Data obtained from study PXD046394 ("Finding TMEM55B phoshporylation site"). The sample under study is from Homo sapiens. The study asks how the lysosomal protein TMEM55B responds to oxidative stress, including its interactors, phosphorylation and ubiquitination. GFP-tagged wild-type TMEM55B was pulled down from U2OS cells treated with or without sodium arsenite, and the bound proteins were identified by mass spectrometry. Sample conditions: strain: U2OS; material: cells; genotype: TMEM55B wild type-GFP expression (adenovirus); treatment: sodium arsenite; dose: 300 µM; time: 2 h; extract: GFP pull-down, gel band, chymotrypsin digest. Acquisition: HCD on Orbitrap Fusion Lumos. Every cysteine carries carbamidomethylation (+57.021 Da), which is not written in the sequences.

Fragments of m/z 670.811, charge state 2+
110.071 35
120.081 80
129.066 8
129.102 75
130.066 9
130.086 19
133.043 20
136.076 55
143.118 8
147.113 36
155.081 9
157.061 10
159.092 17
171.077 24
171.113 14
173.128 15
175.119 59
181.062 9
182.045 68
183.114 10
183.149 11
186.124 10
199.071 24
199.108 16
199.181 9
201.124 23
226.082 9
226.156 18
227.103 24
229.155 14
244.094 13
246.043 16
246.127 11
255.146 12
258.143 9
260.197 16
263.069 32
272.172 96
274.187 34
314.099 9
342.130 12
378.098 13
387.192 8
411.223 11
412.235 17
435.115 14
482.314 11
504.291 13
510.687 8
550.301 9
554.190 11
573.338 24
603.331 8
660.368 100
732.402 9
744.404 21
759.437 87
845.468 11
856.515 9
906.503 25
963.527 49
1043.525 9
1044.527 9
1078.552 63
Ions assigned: 175.12 y1, 274.19 y2, 573.34 y5, 660.37 y6, 759.44 y7, 906.50 y8, 963.53 y9, 1078.55 y10, 263.07 b2, 378.10 b3, 435.12 b4, 199.07 b2-CH4SO, 314.10 b3-CH4SO, 258.14 internal SGL, 120.08 immonium F
Possible identities:
* DM[Oxidation]DGFVSGLEVR: secure, 99%
Mods: oxidation on M2 | Elemental formula: C56H89N15O21S | Intensity explained: 40% | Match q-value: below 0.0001 | Measured neutral mass: 1339.607 Da